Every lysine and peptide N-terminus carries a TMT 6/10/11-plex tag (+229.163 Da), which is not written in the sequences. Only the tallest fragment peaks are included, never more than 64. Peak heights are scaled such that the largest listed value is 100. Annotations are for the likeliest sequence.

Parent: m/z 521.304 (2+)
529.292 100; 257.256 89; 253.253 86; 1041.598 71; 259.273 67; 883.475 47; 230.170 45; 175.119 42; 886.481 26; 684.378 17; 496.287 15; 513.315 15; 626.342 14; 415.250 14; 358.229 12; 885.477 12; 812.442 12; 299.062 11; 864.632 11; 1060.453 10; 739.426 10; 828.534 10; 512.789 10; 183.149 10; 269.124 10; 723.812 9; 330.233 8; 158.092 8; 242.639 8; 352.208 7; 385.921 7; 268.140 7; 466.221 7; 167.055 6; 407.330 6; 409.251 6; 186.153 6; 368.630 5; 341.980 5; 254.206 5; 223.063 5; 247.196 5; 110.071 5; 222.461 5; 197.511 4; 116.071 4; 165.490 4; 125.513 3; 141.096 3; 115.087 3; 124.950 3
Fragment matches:
* 158.092 = y(1)-NH3
* 175.119 = y(1)
* 230.170 = cleaved tag
* 269.124 = internal-GNP
* 330.233 = a(1)
* 358.229 = b(1)
* 415.250 = b(2)
* 496.287 = y(4)-NH3
* 512.789 = precursor-NH3++
* 513.315 = y(4)
* 529.292 = b(3)
* 626.342 = b(4)
* 684.378 = y(6)
* 739.426 = b(5)
* 1041.598 = precursor
Peptide call: QGNPLQR
Est. probability: 0.99
PTMs: only the fixed ones
Formula: C41[13C]4H77N14[15N]O13
Calculated monoisotopic mass: 1040.5930 Da
Explained intensity: 43%
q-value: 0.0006
Protein: Uncharacterized protein (KIW84_051073, A0A9D5ADD6)
Organism: Pisum sativum
Order taken from the database: none

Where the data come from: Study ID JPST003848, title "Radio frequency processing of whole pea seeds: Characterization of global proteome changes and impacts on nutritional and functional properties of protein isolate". organism=Lathyrus oleraceus subsp. oleraceus. Sample details: material: seed protein isolate. The enzyme used for digestion was trypsin. For these measurements the instrument was Q Exactive.